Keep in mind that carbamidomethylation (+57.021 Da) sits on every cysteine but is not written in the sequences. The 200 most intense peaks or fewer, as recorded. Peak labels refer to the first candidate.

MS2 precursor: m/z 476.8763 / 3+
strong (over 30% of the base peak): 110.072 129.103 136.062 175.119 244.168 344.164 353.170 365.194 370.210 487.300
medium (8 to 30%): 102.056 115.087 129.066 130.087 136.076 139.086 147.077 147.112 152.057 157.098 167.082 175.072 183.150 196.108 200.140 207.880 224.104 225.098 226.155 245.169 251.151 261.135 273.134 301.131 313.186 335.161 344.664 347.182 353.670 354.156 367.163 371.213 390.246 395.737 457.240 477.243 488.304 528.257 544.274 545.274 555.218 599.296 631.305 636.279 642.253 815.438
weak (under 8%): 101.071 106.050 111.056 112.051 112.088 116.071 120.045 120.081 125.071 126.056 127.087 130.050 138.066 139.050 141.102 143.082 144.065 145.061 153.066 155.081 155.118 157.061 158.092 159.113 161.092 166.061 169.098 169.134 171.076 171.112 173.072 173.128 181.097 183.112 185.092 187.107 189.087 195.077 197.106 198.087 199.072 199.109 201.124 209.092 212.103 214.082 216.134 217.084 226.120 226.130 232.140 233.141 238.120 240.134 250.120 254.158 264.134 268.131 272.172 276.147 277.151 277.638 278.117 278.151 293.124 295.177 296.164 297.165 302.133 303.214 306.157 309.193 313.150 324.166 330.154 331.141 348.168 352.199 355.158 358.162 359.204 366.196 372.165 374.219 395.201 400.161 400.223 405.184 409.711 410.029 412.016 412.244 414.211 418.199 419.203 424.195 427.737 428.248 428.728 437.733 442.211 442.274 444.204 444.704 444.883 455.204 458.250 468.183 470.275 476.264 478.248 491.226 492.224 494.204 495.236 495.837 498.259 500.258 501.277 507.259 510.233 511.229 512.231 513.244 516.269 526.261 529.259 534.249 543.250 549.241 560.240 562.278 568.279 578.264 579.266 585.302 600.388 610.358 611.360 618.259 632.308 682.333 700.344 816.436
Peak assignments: imm H (110.072), y1-18 (129.103), y1-17 (130.087), imm Y (136.076), y1 (147.112), y3-98^2 (157.098), a2 (200.140), y2-18 (226.155), y2 (244.168), y2 13C (245.169), y5^2 (278.117), y3-98 (313.186), b3-18 (347.182), b3-17 (348.168), b3 (365.194), b3 13C (366.196), y4-98 (370.210), y4-98 13C (371.213), HYA internal (372.165), IHY internal (414.211), y5-98 (457.240), y5-98 13C (458.250), y4 (468.183), a4 (500.258), b4-17 (511.229), b4-17 13C (512.231), b4 (528.257), b4 13C (529.259), y6-98 (544.274), y6-98 13C (545.274), y5 (555.218), b5 (599.296), y7-98 (631.305), y7-98 13C (632.308), y6 (642.253), b6-18 (682.333), b6 (700.344)
Top hit: NIHYATSSSGS[+79.9663]PK 99%
Mods: phosphorylation on S11
Elemental formula: C57H90N17O24P

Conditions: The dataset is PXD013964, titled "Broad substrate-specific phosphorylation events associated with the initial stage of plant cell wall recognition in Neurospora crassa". Sample from Neurospora crassa. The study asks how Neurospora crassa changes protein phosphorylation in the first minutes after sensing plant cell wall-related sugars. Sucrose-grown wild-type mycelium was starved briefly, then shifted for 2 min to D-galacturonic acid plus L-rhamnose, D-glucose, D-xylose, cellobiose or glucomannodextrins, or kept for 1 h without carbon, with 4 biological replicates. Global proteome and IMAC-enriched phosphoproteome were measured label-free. Recorded for this sample: strain: FGSC 2489; genotype: wild type; medium: Vogel's salts, pre-grown on 2% sucrose; treatment: D-glucose; dose: 2 mM; time: 2 minute; extract: IMAC phosphopeptide enrichment. Note that the instrument was Q Exactive.